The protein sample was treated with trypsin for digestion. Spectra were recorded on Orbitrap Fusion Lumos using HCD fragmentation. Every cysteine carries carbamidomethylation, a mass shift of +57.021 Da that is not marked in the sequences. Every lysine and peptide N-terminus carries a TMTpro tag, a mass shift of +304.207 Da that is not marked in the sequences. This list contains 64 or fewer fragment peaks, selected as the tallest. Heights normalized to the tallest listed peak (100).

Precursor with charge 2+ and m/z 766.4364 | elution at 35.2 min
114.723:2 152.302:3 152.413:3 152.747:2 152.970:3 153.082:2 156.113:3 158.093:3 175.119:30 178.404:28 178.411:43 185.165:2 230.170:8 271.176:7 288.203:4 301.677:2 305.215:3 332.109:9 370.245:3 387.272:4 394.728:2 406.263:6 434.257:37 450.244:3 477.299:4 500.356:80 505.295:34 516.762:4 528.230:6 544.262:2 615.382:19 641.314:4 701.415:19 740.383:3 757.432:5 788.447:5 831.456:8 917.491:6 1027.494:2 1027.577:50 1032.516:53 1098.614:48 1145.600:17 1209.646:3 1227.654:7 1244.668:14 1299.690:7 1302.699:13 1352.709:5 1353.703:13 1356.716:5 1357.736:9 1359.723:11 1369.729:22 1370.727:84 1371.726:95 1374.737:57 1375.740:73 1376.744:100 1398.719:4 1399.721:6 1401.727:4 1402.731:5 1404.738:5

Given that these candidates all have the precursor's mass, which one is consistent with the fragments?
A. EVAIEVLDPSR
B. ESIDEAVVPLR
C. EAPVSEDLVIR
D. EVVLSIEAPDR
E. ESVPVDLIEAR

Best fit: C
Matching the b and y ions to the spectrum gives 4 for A, 6 for B, 16 for C, 4 for D and 4 for E.

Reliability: 0.99
Explained peaks:
y1-17	158.093
y1	175.119
y2-17	271.176
y2	288.203
whole tag	305.215
SED internal	332.109
y3-17	370.245
y3	387.272
a1	406.263
b1	434.257
a2	477.299
y4	500.356
b2	505.295
PVSED internal	528.230
y5	615.382
PVSEDL internal	641.314
b4	701.415
precursor-18^2	757.432
b5	788.447
y7	831.456
b6	917.491
y9	1027.577
b7	1032.516
y10	1098.614
b8	1145.600
b9	1244.668